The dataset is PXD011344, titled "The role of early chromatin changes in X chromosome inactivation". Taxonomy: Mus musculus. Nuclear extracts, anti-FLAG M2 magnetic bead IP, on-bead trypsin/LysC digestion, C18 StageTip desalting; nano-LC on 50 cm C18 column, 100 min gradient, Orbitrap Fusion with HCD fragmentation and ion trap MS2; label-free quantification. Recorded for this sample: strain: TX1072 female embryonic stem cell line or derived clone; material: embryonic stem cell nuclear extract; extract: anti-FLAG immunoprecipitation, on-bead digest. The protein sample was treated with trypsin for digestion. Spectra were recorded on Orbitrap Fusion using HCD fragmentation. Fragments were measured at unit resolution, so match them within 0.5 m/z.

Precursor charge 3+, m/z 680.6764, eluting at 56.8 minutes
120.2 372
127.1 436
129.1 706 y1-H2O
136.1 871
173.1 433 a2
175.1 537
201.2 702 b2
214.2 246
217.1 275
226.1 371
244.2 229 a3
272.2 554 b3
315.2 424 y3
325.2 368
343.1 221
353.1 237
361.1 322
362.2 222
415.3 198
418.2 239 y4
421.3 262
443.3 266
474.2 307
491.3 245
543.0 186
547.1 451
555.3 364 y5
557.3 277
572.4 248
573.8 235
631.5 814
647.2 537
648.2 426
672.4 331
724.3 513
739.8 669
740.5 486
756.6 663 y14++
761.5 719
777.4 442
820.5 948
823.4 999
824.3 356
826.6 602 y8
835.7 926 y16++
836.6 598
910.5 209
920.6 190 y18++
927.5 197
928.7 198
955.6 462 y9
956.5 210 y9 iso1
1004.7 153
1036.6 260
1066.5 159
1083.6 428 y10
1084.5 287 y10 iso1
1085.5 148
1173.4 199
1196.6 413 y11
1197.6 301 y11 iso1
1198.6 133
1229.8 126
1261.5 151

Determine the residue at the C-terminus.
Lysine, symbol K.

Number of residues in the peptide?
20 residues long.

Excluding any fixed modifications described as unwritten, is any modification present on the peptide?
None.

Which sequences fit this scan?
EAAVSASDILQESAIHCPAK (near certain, 99%)

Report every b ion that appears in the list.
b2 and b3.

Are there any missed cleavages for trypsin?
None.